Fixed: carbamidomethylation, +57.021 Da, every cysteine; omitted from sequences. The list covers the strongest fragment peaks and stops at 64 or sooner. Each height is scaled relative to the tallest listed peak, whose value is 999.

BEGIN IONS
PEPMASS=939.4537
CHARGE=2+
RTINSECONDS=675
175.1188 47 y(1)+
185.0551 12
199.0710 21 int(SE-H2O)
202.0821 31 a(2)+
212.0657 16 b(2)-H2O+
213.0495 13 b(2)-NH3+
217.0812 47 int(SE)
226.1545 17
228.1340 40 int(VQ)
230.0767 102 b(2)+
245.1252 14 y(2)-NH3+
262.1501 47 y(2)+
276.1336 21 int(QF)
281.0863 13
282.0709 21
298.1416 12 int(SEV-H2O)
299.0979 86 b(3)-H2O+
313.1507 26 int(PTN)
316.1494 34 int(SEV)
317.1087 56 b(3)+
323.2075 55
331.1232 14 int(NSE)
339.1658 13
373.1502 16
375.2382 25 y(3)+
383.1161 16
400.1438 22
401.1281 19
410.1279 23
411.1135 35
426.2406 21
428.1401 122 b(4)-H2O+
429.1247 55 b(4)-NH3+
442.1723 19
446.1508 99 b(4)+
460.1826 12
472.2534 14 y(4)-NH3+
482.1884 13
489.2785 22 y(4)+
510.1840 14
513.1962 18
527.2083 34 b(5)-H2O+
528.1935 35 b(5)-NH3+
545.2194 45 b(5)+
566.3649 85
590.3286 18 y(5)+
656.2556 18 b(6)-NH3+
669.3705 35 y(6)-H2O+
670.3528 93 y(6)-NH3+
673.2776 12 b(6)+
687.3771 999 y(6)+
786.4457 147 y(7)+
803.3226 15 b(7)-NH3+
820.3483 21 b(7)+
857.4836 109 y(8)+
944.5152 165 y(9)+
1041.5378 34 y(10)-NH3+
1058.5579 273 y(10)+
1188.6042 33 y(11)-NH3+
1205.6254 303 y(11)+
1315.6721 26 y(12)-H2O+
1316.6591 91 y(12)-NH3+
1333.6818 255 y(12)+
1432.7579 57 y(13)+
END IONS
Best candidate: DNSEVQFNSAVPTNLSR [99%]
Modifications: none
Formula: C78H124N24O30
Theoretical neutral mass: 1876.8915 Da
Precursor error: +0.7 ppm
Backbone bonds with an ion: 15 of 16
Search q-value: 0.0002
Observed mass: 1876.893 Da

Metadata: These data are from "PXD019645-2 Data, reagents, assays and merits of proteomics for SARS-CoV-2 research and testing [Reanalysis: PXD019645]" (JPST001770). Proteolytic enzyme: trypsin. The instrument used was Orbitrap Fusion Lumos.